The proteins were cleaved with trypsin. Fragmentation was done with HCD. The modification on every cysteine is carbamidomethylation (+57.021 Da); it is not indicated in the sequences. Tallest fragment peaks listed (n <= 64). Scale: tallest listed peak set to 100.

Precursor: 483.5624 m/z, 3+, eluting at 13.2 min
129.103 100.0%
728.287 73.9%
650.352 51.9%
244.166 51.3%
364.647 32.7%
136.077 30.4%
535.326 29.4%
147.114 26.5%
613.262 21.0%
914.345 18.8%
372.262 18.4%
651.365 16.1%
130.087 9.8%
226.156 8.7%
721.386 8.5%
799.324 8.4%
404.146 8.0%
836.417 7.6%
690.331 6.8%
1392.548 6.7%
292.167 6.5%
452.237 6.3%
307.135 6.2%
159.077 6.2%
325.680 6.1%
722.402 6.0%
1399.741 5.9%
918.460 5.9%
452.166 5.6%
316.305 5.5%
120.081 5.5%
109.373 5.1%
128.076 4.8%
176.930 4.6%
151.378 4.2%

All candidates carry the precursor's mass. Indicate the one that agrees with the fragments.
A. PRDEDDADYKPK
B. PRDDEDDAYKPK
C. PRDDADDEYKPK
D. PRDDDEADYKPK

Pick A, PRDEDDADYKPK. Per candidate, the matched b and y ions number 14 for A, 11 for B, 5 for C and 11 for D.

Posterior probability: 0.99
Peak identities:
y1-H2O: 129.103
y1-NH3: 130.087
imm Y: 136.077
y1: 147.114
y2-H2O: 226.156
y2: 244.166
internal-YK: 292.167
b5 2+: 307.135
y5 2+: 325.680
b6 2+: 364.647
y3: 372.262
y4: 535.326
b5: 613.262
y5: 650.352
y6: 721.386
b6: 728.287
b7: 799.324
y7: 836.417
b8: 914.345